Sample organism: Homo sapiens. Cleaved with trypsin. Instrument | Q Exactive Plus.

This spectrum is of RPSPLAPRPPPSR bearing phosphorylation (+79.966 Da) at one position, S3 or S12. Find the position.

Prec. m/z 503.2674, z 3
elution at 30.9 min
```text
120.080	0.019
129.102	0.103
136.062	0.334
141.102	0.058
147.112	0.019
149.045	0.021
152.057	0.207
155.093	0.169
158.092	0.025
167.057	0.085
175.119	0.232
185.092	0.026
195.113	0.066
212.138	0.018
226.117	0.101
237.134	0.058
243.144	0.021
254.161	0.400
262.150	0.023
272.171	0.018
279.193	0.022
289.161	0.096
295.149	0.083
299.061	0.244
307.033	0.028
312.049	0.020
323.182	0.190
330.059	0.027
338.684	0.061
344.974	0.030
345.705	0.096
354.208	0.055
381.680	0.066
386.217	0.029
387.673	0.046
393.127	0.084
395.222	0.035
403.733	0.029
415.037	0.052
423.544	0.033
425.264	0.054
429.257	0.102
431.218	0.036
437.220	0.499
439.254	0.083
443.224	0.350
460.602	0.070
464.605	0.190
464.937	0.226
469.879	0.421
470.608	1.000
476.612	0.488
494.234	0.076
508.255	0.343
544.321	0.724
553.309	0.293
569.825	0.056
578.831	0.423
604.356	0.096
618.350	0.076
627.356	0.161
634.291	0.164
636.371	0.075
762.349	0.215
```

On the basis of y8^2 at 439.254, y10^2 at 544.321 and y5 at 553.309, the site that fits is S3, not S12. The modified residue is S3: RPS[Phospho]PLAPRPPPSR.

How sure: very high, 98%
Explained peaks:
m/z 470.608: precursor-98^3
m/z 544.321: y10^2
m/z 578.831: y11-98^2
m/z 254.161: b2
m/z 553.309: y5
m/z 175.119: y1
m/z 323.182: b3-98
m/z 627.356: y12-98^2
m/z 429.257: b8-98^2
m/z 604.356: b6-98
m/z 439.254: y8^2
m/z 618.350: b12-98^2
m/z 195.113: internal PP
m/z 237.134: b2-17
m/z 395.222: y7-17^2
m/z 403.733: y7^2
m/z 185.092: internal PS
m/z 158.092: y1-17
m/z 262.150: y2